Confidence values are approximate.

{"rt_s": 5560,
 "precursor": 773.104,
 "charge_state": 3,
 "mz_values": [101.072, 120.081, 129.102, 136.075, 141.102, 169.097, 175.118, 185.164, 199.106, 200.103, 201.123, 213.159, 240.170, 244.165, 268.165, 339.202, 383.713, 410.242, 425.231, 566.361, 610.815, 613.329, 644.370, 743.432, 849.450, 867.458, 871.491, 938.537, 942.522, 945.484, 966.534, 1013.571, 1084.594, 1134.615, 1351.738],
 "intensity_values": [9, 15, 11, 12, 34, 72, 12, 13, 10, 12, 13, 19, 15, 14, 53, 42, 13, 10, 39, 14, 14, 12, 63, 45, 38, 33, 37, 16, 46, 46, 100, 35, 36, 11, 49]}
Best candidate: DRVPINATVPAVAAAQVGEVLAR
Est. probability: 99%
Modified residues: none
Elemental formula: C101H173N31O31
Bonds covered: 11 of 22
Observed mass: 2316.290 Da
Labelled peaks: 141.102 int(PA-CO); 169.097 int(PA); 175.118 y1; 185.164 int(VL-CO); 200.103 int(AQ); 201.123 int(TV); 213.159 int(VL); 268.165 int(VPA); 339.202 int(PAVA); 383.713 b7²⁺; 425.231 b8-H2O²⁺; 644.370 y6; 743.432 y7; 849.450 b8-H2O; 867.458 b8; 871.491 y8; 938.537 a9; 942.522 y9; 966.534 b9; 1013.571 y10; 1084.594 y11; 1134.615 b11; 1351.738 y14

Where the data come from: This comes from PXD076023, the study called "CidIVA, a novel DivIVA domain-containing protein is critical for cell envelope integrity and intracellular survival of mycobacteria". Recorded for this sample: organism: Mycobacterium smegmatis; material: cell lysate immunoprecipitate; treatment: anti-FLAG pull-down; time: 12 h growth. Enzyme: trypsin. Precursors were fragmented using HCD; instrument: orbitrap.